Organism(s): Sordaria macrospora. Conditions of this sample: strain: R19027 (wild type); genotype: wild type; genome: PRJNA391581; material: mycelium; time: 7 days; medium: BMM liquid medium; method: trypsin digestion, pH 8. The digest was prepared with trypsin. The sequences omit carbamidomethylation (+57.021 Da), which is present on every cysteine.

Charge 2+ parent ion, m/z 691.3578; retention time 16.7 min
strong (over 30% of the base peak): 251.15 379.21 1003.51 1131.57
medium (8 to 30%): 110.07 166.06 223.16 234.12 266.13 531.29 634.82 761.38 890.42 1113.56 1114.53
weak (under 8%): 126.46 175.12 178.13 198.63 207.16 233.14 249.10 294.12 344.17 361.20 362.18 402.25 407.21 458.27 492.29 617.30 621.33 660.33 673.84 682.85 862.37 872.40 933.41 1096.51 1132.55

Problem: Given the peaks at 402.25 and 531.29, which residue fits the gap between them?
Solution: The spacing comes out at 129.04. That corresponds to glutamate (E), residue mass 129.04.

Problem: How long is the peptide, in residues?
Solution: 11 amino acid residues.

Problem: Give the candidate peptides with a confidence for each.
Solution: LHQLETEENIR (0.99)

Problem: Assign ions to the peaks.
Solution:
175.12	y1 +R
402.25	y3 +NI
531.29	y4 +E
660.33	y5 +E
761.38	y6 +T
890.42	y7 +E
1003.51	y8 +L
1131.57	y9 +Q
634.82	y10^2+ +H
251.15	b2 +LH
379.21	b3 +Q
492.29	b4 +L
621.33	b5 +E
872.40	y7-18
1113.56	y9-18
1114.53	y9-17
233.14	b2-18
361.20	b3-18
362.18	b3-17
223.16	a2
682.85	p-17^2+
266.13	internal HQ
110.07	immonium H

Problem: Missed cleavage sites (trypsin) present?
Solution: No.

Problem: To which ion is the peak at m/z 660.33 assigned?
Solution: You are looking at y5 at m/z 660.33, which corresponds to the last 5 residues (EENIR), charge 1+.